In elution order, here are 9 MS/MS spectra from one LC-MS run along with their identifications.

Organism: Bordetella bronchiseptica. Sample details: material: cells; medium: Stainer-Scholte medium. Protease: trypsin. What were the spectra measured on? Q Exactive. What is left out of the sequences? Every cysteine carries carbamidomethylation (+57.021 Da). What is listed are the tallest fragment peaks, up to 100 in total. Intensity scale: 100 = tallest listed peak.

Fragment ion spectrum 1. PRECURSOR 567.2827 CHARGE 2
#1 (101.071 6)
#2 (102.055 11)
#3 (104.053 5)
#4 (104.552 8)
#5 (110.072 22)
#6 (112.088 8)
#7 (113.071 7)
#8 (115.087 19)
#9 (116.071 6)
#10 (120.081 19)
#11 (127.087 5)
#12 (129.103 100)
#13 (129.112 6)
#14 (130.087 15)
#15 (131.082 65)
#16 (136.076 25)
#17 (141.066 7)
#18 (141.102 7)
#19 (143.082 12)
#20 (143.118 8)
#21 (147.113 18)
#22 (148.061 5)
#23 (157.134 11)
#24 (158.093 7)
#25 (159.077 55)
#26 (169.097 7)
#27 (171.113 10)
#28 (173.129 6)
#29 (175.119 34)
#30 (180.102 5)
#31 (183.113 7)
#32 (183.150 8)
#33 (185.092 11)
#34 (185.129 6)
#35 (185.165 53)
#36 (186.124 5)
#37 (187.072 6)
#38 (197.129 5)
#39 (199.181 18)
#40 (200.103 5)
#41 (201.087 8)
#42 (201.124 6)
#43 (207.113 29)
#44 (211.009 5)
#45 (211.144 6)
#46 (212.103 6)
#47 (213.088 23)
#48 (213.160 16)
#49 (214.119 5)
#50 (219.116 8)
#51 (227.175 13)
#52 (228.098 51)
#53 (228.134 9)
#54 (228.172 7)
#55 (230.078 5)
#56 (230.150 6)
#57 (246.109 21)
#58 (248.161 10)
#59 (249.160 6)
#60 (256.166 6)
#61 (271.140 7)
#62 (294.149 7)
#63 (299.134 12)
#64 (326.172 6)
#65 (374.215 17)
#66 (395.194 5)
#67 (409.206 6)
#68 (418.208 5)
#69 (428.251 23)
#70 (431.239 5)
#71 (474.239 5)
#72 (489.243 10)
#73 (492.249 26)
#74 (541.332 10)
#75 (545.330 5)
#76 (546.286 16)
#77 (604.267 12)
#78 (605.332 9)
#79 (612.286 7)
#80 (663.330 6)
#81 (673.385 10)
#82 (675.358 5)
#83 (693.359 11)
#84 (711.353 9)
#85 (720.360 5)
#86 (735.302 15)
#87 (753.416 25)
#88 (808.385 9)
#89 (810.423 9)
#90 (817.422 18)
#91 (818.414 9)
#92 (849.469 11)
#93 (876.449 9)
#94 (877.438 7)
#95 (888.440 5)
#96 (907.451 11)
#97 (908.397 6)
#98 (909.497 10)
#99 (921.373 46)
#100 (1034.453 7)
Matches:
#1 SASAPDLPTM[+15.9949]K | good
Fragment assignments: y1 at 147.11, y2 at 294.15, y3 at 395.19, y4 at 492.25, y5 at 605.33, y6 at 720.36, y7 at 817.42, y7++ at 409.21, b2 at 159.08, b3 at 246.11, y1-H2O at 129.10, y1-NH3 at 130.09, y2-CH4SO at 230.15, y4-CH4SO at 428.25, y4-H2O at 474.24, y5-CH4SO at 541.33, y7-CH4SO at 753.42, b2-H2O at 141.07, b3-H2O at 228.10, b4-H2O at 299.13, a2 at 131.08, int PDL at 326.17, imm. M at 104.05

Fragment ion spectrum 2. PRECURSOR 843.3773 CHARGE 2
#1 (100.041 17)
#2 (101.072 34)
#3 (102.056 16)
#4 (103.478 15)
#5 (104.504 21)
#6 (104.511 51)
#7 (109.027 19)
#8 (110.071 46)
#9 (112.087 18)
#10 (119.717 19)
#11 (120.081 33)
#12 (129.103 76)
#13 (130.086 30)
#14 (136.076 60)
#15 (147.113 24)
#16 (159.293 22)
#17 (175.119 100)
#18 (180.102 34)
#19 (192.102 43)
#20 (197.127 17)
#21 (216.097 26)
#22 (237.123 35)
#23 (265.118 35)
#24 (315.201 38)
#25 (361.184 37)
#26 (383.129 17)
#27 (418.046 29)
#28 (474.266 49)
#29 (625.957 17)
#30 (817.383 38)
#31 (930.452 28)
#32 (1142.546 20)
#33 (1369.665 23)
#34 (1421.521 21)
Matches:
#1 YTSQEM[+15.9949]LNNDLGER | good
Fragment assignments: y1 at 175.12, y3 at 361.18, y4 at 474.27, y7 at 817.38, y8 at 930.45, b2 at 265.12, y10-CH4SO at 1142.55, a2 at 237.12, imm. Q at 101.07, imm. E at 102.06, imm. R-NH3 at 112.09, imm. Y at 136.08

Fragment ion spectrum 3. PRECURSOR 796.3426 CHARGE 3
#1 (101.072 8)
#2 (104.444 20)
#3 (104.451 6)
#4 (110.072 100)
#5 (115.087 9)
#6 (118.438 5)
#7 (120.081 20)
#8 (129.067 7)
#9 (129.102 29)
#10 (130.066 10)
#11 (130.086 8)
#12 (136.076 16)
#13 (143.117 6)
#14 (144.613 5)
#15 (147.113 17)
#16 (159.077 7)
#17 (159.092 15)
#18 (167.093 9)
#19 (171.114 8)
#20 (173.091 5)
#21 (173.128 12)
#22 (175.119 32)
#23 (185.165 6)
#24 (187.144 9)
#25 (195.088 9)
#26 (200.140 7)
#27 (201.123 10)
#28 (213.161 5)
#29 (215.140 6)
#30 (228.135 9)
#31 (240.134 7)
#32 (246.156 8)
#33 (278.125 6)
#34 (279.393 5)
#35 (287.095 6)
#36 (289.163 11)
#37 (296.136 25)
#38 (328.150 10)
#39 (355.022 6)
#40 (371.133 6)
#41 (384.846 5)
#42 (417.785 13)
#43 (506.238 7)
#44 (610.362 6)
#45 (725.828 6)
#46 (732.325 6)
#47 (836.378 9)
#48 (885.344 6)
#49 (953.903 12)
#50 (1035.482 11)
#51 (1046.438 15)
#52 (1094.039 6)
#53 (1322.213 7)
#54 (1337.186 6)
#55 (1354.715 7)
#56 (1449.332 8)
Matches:
#1 TGHWDNYRENMFTTESENR | good
Fragment assignments: y1 at 175.12, y2 at 289.16, y7 at 836.38, y16++ at 1046.44, b2 at 159.08, b3 at 296.14, b3-H2O at 278.13, int GH-CO at 167.09, int GH at 195.09, imm. H at 110.07, imm. F at 120.08, imm. Y at 136.08, imm. W at 159.09

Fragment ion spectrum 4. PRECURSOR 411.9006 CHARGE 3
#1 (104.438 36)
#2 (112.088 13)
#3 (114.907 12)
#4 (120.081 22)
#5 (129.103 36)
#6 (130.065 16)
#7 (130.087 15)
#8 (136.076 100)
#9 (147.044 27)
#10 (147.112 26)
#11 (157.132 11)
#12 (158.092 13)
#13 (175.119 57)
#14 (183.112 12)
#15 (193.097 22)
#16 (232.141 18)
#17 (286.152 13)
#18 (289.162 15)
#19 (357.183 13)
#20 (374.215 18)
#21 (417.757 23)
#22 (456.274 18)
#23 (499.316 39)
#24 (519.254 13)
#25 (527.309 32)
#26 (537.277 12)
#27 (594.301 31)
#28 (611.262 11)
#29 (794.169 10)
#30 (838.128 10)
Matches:
#1 RLWALGYAQR | firm
Fragment assignments: y1 at 175.12, y3 at 374.22, y4 at 537.28, y5 at 594.30, b3 at 456.27, b4 at 527.31, y1-NH3 at 158.09, y2-NH3 at 286.15, a4 at 499.32, imm. R-NH3 at 112.09, imm. Y at 136.08

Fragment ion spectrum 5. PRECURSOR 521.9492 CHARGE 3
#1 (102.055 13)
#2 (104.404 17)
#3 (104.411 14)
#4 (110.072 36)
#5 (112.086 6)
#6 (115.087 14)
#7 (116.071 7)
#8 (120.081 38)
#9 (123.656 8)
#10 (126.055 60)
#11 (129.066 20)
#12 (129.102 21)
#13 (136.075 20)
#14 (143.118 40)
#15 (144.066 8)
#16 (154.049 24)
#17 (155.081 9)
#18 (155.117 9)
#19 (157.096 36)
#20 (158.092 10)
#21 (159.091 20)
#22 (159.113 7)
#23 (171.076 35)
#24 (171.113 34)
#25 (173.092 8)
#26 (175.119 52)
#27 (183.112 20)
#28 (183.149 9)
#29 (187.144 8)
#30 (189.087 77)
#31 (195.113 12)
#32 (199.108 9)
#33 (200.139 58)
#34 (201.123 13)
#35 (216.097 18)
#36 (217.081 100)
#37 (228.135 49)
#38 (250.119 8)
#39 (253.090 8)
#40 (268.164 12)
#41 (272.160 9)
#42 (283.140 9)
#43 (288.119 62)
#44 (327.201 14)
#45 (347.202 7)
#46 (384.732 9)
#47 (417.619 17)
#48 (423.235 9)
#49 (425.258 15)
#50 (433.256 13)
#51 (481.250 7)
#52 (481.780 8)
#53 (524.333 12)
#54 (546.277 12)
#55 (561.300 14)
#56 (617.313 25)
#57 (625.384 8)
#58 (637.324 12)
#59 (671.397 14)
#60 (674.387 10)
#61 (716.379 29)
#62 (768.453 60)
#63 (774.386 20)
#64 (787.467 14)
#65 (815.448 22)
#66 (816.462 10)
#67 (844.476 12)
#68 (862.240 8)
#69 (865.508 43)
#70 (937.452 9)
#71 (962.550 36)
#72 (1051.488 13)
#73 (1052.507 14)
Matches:
#1 SEAVTNPPPFVHLR | firm
Fragment assignments: y1 at 175.12, y3 at 425.26, y4 at 524.33, y5 at 671.40, y6 at 768.45, y6++ at 384.73, y7 at 865.51, y7++ at 433.26, y8 at 962.55, y8++ at 481.78, y12++ at 674.39, b2 at 217.08, b3 at 288.12, y1-NH3 at 158.09, a2 at 189.09, int AVT at 272.16, imm. E at 102.06, imm. H at 110.07, imm. R-NH3 at 112.09, imm. F at 120.08

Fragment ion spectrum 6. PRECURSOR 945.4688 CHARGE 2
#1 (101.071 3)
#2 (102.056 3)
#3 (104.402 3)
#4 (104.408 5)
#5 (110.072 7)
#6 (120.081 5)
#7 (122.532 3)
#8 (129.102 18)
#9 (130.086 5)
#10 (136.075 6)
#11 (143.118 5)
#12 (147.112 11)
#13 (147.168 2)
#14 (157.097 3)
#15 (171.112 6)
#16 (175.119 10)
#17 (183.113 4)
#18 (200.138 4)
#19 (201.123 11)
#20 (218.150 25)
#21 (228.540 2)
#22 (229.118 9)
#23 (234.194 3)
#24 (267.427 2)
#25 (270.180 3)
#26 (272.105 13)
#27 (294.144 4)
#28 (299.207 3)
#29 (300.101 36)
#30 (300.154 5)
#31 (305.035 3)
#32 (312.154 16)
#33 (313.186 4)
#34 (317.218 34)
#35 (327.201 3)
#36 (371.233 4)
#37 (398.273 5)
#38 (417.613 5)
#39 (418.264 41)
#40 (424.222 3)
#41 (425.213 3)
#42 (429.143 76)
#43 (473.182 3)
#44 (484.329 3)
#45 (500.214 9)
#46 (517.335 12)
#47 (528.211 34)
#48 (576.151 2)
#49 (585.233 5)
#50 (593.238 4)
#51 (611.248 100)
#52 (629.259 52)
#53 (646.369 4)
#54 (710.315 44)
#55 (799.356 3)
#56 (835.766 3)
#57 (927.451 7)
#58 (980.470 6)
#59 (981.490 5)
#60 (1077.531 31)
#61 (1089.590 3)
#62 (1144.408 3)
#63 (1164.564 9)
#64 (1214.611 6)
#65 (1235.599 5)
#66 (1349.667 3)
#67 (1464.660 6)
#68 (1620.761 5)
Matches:
#1 GIVGVDNASPPGSAGSVSYR | good
Fragment assignments: y1 at 175.12, y3 at 425.21, y10 at 980.47, y11 at 1077.53, y12 at 1164.56, y13 at 1235.60, y15 at 1464.66, y17 at 1620.76, b2 at 171.11, b3 at 270.18, b4 at 327.20, a2 at 143.12, a4 at 299.21, imm. Y at 136.08

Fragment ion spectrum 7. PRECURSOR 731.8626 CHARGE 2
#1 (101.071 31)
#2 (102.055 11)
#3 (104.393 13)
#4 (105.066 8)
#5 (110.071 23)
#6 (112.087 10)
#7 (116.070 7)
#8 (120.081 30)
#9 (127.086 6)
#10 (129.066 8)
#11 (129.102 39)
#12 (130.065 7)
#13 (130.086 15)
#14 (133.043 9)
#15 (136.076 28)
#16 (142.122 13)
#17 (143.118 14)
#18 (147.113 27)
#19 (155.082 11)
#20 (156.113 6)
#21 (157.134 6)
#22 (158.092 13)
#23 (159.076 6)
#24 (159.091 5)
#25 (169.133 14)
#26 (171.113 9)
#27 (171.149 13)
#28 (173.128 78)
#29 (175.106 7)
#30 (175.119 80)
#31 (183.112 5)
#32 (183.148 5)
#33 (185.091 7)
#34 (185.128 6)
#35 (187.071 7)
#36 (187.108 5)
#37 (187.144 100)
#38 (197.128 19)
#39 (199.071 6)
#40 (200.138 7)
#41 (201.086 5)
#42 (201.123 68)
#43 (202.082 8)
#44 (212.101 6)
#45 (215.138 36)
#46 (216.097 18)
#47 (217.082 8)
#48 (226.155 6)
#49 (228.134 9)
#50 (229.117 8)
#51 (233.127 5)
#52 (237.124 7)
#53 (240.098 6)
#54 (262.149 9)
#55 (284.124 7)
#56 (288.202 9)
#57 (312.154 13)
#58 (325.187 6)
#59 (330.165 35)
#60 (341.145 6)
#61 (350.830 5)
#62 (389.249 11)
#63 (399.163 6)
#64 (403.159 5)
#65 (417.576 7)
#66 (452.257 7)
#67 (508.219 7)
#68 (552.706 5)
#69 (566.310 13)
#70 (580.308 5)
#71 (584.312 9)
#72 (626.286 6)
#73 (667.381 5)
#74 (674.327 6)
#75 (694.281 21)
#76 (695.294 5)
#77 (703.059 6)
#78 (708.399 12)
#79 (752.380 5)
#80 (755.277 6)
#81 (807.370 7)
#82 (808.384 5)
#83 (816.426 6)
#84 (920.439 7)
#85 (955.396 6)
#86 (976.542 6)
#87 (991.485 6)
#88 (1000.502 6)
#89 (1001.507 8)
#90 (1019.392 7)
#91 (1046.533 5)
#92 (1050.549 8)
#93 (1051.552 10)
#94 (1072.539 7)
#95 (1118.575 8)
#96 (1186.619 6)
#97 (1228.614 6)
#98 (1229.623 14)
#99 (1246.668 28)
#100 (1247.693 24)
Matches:
#1 AGETLALLGESGCGK | good
Fragment assignments: y1 at 147.11, y5 at 508.22, y7 at 694.28, y8 at 807.37, y9 at 920.44, y10 at 991.49, b2 at 129.07, y1-H2O at 129.10, y1-NH3 at 130.09, y2-NH3 at 187.11, b3-H2O at 240.10, b4-H2O at 341.15, a2 at 101.07, imm. E at 102.06, imm. C(cam) at 133.04

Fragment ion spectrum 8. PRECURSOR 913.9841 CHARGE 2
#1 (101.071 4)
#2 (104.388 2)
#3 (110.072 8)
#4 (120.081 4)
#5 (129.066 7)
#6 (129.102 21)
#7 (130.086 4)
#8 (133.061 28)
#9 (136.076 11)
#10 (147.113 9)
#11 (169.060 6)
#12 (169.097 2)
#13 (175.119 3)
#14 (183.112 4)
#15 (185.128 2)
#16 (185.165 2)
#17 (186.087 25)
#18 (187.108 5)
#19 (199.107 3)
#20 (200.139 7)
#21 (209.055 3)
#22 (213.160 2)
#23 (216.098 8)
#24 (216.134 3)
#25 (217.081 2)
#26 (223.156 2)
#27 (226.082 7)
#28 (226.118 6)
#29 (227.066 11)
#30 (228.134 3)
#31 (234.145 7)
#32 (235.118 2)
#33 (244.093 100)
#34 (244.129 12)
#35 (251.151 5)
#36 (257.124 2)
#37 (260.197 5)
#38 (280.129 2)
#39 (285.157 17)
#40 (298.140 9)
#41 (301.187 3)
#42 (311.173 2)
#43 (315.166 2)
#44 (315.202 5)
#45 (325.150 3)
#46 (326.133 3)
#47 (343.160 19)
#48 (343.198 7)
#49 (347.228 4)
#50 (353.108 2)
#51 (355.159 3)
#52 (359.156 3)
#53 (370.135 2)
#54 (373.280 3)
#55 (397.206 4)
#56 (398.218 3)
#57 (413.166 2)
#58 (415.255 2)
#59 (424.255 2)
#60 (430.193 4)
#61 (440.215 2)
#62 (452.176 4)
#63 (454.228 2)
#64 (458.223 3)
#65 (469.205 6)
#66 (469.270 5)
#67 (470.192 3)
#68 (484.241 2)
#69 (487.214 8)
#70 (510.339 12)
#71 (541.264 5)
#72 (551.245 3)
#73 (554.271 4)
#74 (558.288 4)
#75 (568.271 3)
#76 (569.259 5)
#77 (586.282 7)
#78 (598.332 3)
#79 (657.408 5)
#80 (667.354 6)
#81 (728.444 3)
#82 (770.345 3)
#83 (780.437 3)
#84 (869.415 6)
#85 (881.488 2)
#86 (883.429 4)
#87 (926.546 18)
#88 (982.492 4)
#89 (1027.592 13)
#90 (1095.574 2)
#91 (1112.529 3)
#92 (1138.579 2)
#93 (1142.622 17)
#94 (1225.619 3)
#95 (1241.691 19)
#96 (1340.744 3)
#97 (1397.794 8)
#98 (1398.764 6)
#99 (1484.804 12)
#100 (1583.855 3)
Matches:
#1 DQVSGVVDTPTAFHILK | firm
Fragment assignments: y1 at 147.11, y2 at 260.20, y3 at 373.28, y4 at 510.34, y5 at 657.41, y6 at 728.44, y8 at 926.55, y9 at 1027.59, y10 at 1142.62, y11 at 1241.69, y12 at 1340.74, y14 at 1484.80, b2 at 244.09, b3 at 343.16, b4 at 430.19, b5 at 487.21, b6 at 586.28, y1-H2O at 129.10, y1-NH3 at 130.09, b2-H2O at 226.08, b2-NH3 at 227.07, b3-H2O at 325.15, b3-NH3 at 326.13, b4-NH3 at 413.17, b5-H2O at 469.21, b5-NH3 at 470.19, b6-H2O at 568.27, b6-NH3 at 569.26, a2 at 216.10, a3 at 315.17, a6 at 558.29, int VS-H2O at 169.10, int VS at 187.11, int TP at 199.11, int QV-CO at 200.14, int DT at 217.08, int HI-CO at 223.16, int VSG-H2O at 226.12, int QV at 228.13, int VSG at 244.13, int HI at 251.15, int VSGV at 343.20, int FHI at 398.22, int PTAFH at 554.27, int PTAFHI at 667.35, imm. Q at 101.07, imm. H at 110.07, imm. F at 120.08

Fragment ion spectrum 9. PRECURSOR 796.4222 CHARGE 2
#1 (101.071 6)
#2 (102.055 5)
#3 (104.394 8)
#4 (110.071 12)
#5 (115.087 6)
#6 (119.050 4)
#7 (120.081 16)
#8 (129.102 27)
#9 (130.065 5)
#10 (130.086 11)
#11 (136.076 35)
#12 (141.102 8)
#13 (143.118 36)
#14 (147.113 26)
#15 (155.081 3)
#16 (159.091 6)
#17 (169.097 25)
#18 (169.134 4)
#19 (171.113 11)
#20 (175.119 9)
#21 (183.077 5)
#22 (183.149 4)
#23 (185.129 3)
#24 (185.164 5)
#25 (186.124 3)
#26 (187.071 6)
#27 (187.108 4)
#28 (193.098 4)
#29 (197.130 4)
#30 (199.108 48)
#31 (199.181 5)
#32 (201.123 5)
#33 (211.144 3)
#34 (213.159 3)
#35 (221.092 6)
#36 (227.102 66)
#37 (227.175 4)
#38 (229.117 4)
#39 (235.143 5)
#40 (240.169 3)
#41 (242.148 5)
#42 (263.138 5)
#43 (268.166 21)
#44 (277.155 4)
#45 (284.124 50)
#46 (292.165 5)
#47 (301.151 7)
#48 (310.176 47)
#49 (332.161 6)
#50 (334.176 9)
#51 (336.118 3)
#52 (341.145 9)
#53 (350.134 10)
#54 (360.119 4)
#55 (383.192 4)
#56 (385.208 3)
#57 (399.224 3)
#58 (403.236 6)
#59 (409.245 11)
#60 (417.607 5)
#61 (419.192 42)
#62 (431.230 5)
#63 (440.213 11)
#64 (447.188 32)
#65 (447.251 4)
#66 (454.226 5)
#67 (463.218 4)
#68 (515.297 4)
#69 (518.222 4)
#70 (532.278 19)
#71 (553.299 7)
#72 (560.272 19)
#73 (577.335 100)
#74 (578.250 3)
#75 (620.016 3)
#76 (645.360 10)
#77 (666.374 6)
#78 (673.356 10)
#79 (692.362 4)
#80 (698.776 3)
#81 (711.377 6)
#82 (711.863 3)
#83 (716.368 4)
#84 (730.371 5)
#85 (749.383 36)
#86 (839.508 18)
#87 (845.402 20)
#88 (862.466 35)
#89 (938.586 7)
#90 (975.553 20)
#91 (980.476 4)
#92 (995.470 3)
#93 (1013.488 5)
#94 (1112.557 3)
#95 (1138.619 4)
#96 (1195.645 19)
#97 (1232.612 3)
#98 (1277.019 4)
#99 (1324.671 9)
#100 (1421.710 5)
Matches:
#1 AVPEGYLLGDPAVYK | firm
Fragment assignments: y1 at 147.11, y2 at 310.18, y3 at 409.25, y5 at 577.34, y6 at 692.36, y7 at 749.38, y8 at 862.47, y9 at 975.55, y10 at 1138.62, y11 at 1195.65, y12 at 1324.67, y13++ at 711.38, b2 at 171.11, b3 at 268.17, b5 at 454.23, b7 at 730.37, b11 at 1112.56, y1-H2O at 129.10, y1-NH3 at 130.09, y2-H2O at 292.17, a2 at 143.12, a3 at 240.17, int PEG at 284.12, int GYL at 334.18, int GDPA at 341.15, int EGY at 350.13, int VPEG at 383.19, int LLGD at 399.22, int PAVY at 431.23, int PEGY at 447.19, int EGYL at 463.22, int PEGYL at 560.27, int PEGYLL at 673.36, imm. E at 102.06, imm. Y at 136.08